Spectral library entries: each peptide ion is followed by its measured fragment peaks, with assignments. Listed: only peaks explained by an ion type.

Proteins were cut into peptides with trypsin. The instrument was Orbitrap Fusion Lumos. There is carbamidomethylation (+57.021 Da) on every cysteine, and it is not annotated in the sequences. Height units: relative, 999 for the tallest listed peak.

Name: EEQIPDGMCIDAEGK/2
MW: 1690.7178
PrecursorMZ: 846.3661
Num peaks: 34
101.071 287 imm(Q)
129.102 21 y1-H2O+
204.134 71 y2+
213.087 82 internal PD
214.155 80 internal QI-CO
231.097 56 a2+
240.097 40 internal EQ-H2O
241.081 291 b2-H2O+
242.148 25 internal QI
258.108 110 internal EQ
259.091 96 b2+
270.108 62 internal PDG
315.165 26 y3-H2O+
333.176 26 y3+
349.100 32 internal GMC
359.156 24 a3+
369.139 574 b3-H2O+
387.150 528 b3+
401.148 61 internal PDGM
404.213 73 y4+
472.242 21 a4+
482.224 17 b4-H2O+
500.231 45 b4+
519.239 125 y5+
561.176 104 internal PDGMC
632.324 66 y6+
674.262 76 internal PDGMCI
792.355 113 y7+
923.386 27 y8+
980.415 190 y9+
1095.442 80 y10+
1174.482 79 y11-H2O+
1192.494 999 y11+
1305.573 40 y12+
Certainty: very strong

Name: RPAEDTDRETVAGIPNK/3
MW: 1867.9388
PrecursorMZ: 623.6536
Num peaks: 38
129.102 108 y1-H2O+
130.086 38 y1-NH3+
147.113 55 y1+
183.149 20 internal IP-CO
184.107 17 internal PN-CO
211.143 34 internal IP
212.102 101 internal PN
244.128 30 y2-NH3+
254.160 13 b2+
261.155 71 y2+
340.197 28 y3-H2O+
341.181 89 y3-NH3+
358.207 304 y3+
569.266 85 b5+
591.310 21 y11-H2O++
591.805 17 y11-NH3++
617.651 15 parent-H2O+++
617.980 30 parent-NH3+++
670.309 17 b6+
690.831 32 b13-H2O++
747.374 22 b14-H2O++
785.340 56 b7+
848.419 17 y16-NH3++
1070.486 18 b9+
1171.533 17 b10+
1242.603 19 a11+
1270.603 49 b11+
1300.685 34 y12+
1341.634 61 b12+
1370.665 57 a13+
1381.640 101 b13-NH3+
1398.657 896 b13+
1483.746 999 a14+
1494.720 54 b14-NH3+
1511.741 787 b14+
1608.803 14 b15+
1722.829 263 b16+
1868.941 597 parent+
Certainty: very strong

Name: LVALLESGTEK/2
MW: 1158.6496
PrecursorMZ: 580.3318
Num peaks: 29
129.102 38 y1-H2O+
143.118 17 internal VA-CO
147.113 32 y1+
157.133 69 internal AL-CO
171.113 27 internal VA
185.129 51 internal AL
185.164 684 a2+
199.180 19 internal LL-CO
213.159 399 b2+
227.175 20 internal LL
243.134 22 internal LE
258.145 16 y2-H2O+
284.196 285 b3+
298.212 42 internal ALL
369.286 30 a4+
375.150 15 internal ESGT
377.202 44 y3+
397.281 46 b4+
416.213 15 y4-H2O+
434.223 90 y4+
503.242 51 y5-H2O+
521.256 238 y5+
632.288 64 y6-H2O+
650.298 286 y6+
763.381 459 y7+
876.466 273 y8+
929.489 76 y9-H2O+
947.502 999 y9+
1046.570 87 y10+
Certainty: very strong

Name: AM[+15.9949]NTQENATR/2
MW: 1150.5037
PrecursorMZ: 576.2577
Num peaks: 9
155.081 110 b2-CH4SO+
175.118 94 y1+
219.079 183 b2+
461.247 244 y4+
590.291 247 y5+
718.348 251 y6+
819.390 97 y7+
916.418 193 y8-NH3+
933.440 999 y8+
Certainty: very strong